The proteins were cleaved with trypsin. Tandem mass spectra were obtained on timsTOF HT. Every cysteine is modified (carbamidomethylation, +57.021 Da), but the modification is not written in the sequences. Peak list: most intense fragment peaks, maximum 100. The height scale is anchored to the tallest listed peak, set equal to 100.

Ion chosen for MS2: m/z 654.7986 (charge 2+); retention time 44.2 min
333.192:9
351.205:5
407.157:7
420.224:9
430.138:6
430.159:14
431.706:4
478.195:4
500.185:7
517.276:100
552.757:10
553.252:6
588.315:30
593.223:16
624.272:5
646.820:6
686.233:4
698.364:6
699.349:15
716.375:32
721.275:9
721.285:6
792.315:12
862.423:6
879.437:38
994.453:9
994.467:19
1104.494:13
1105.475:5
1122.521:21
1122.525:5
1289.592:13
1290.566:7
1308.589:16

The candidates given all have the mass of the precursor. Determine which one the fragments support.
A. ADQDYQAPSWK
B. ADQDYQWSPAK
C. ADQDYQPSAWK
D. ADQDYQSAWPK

Choose A, ADQDYQAPSWK.

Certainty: 0.99
Peak identities: 517.276 (y4), 879.437 (y7), 716.375 (y6), 588.315 (y5), 1122.521 (y9), 994.467 (y8), 593.223 (b5), 1308.589 (parent), 699.349 (y6-NH3), 430.159 (b4), 1104.494 (y9-H2O), 792.315 (b7), 552.757 (y9-H2O 2+), 721.275 (b6), 333.192 (y2), 420.224 (y3), 407.157 (internal QDY), 698.364 (y6-H2O), 553.252 (y9-NH3 2+), 862.423 (y7-NH3), 431.706 (y7-NH3 2+), 478.195 (internal DYQA)